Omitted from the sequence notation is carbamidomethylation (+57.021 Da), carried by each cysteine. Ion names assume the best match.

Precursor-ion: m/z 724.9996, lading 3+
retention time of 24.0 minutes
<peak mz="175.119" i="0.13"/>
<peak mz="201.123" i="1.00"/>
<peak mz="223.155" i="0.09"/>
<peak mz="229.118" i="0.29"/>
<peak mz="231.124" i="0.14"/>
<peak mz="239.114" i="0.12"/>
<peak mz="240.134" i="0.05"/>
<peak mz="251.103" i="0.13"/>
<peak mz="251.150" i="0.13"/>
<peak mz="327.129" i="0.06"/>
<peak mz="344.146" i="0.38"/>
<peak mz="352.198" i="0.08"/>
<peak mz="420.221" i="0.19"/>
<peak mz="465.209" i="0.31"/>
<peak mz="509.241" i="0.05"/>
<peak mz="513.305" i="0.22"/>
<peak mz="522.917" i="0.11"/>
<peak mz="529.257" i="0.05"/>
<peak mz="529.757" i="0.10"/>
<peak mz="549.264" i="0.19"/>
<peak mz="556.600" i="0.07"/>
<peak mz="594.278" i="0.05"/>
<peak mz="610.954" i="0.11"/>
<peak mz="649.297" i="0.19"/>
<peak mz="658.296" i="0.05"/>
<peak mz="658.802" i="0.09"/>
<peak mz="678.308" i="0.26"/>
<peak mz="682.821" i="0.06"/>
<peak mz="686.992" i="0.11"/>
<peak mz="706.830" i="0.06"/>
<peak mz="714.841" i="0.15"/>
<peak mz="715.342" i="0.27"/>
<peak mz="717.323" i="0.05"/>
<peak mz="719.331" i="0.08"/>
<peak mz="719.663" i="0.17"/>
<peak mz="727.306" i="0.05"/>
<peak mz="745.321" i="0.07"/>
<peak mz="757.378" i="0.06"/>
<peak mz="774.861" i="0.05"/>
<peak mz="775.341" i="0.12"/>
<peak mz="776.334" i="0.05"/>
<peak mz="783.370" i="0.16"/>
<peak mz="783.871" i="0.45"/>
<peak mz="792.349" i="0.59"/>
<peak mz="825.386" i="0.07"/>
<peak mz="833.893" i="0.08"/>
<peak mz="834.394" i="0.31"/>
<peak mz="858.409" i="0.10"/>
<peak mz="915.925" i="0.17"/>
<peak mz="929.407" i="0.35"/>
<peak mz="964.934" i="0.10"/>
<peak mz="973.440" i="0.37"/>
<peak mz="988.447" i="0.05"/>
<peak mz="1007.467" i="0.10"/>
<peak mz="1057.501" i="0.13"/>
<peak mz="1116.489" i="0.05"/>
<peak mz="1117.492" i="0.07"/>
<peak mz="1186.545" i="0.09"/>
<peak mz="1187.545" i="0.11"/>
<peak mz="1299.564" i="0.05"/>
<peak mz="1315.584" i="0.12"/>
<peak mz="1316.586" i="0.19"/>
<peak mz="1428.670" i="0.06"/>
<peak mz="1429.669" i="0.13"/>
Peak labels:
| m/z | ion |
|---|---|
| 201.123 | a2 |
| 792.349 | y7 |
| 344.146 | b3 |
| 929.407 | y8 |
| 465.209 | y8(2+) |
| 229.118 | b2 |
| 678.308 | y6 |
| 549.264 | y5 |
| 649.297 | y11-H2O(2+) |
| 420.221 | y4 |
| 1316.586 | y11 iso1 |
| 719.663 | precursor-NH3(3+) iso1 |
| 783.370 | y13(2+) |
| 714.841 | y12(2+) |
| 175.119 | y1 |
| 251.150 | internal HL |
| 1057.501 | y9 |
| 239.114 | internal TH |
| 1315.584 | y11 |
| 1187.545 | y10 iso1 |
| 858.409 | b7 |
| 1186.545 | y10 |
| 223.155 | internal HL-CO |
| 833.893 | y14(2+) |
| 719.331 | precursor-NH3(3+) |
| 352.198 | internal THL |
| 745.321 | b6 |
| 1117.492 | b9 iso1 |
| 825.386 | y14-NH3(2+) |
| 1428.670 | y12 |
| 529.257 | y9(2+) |
| 727.306 | b6-H2O |
| 717.323 | a6 |
| 1116.489 | b9 |
| 774.861 | y13-NH3(2+) |
| 658.296 | y11(2+) |
Best candidate: DLDYTHLEEKHNEESASR (confident)
PTMs: none
Precursor error: +2.3 ppm
Order taken from the database: D1-L2, S15-S17

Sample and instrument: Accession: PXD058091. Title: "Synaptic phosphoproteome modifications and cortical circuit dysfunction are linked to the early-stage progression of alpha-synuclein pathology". The biological material was derived from Mus musculus. Experimental condition: strain: C57; material: sensorimotor cortex homogenate; treatment: alpha-synuclein preformed fibrils; time: 3 months post-injection; extract: phosphopeptide enrichment (PolyMAC). The peptides come from proteins digested with trypsin. The instrument was Orbitrap Fusion Lumos, and the fragmentation method was HCD.